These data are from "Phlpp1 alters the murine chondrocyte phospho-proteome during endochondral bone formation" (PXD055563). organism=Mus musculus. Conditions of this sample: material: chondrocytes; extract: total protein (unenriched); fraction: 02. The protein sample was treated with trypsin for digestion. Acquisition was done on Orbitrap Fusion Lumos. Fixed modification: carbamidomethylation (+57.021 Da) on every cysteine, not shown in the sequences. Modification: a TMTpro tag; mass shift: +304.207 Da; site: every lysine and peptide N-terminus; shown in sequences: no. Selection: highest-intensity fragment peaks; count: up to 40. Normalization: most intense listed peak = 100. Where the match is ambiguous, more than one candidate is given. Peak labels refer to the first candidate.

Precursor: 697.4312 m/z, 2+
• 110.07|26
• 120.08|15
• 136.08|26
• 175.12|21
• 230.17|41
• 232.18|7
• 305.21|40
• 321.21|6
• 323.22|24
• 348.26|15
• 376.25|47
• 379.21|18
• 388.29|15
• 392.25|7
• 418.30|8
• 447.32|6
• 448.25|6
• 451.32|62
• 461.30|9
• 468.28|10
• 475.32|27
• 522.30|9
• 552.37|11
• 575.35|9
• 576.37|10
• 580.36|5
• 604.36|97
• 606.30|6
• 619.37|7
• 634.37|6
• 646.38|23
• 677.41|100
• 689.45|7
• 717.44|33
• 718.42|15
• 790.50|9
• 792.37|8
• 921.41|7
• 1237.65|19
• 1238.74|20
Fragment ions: 451.32 (y1 +K), 580.36 (y2 +E), 677.41 (y3 +P), 790.50 (y4 +L), 376.25 (b1 +A), 475.32 (b2 +V), 604.36 (b3 +E), 717.44 (b4 +L), 348.26 (a1), 447.32 (a2), 576.37 (a3), 689.45 (a4), 305.21 (cleaved tag)
ID: AVELPEK
Chance of being right: 95%
Modifications: only the fixed ones
Precursor mass error: +0.3 ppm
Bonds covered: 6 of 6
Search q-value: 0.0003
Residues the ladder does not order: none